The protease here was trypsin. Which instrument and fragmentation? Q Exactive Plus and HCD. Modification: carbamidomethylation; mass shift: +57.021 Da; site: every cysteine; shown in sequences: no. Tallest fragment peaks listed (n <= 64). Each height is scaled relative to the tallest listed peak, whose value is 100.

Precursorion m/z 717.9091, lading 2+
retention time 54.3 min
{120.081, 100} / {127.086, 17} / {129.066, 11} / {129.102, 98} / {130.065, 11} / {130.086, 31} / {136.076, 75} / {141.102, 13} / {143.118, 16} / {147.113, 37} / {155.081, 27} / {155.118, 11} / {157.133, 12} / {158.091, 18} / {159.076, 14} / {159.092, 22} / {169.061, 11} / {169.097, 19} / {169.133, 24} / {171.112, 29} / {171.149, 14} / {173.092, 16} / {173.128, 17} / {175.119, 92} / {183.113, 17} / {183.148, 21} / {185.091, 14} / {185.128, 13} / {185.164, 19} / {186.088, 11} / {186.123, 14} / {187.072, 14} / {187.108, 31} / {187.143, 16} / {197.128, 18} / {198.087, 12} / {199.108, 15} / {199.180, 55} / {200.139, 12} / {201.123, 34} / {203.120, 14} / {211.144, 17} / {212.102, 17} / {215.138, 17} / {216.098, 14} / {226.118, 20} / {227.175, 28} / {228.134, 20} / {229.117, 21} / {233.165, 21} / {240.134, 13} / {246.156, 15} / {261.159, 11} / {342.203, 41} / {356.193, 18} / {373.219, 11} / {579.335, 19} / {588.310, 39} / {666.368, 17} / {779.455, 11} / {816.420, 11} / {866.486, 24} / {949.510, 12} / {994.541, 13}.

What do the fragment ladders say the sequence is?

For precursor m/z 717.9091 and charge 2+: neutral mass 1433.804 Da.

The y series goes from the C-terminus, and its starting value is water plus a proton (19.018):
y1 175.119: +156.101 = R
y2 246.156: +71.037 = A
y(n) 579.335: +333.179 = a gap, not read here
y(n) 666.368: +87.033 = S
y(n) 779.455: +113.087 = L/I
y(n) 866.486: +87.031 = S
y(n) 994.541: +128.055 = Q
From the last y ion to the intact peptide (MH+): 440.27 = a gap, not read here

Reading from the N-terminal end, the b series starts at a proton (1.007):
b2 227.175: +226.168 = perhaps L/I + L/I
b3 342.203: +115.028 = D

Across the two ladders, b 342.203 to the complement of y 994.541: 99.07 = V

Together the steps give <gap 226.168>DVQSLS<gap 333.179>AR, with each open stretch written as its mass. Leu and Ile weigh the same, so both are written L.

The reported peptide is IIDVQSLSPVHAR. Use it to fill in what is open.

226.168 Da is II, whose residues add up to 226.168.
333.179 Da is PVH, whose residues add up to 333.180.
Calculated mass 1433.799 Da; observed 1433.804 Da.

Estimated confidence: very strong
Marked peaks: 175.119 y(1) | 246.156 y(2) | 579.335 y(5) | 666.368 y(6) | 779.455 y(7) | 866.486 y(8) | 994.541 y(9) | 227.175 b(2) | 342.203 b(3) | 158.091 y(1)-NH3 | 199.180 a(2)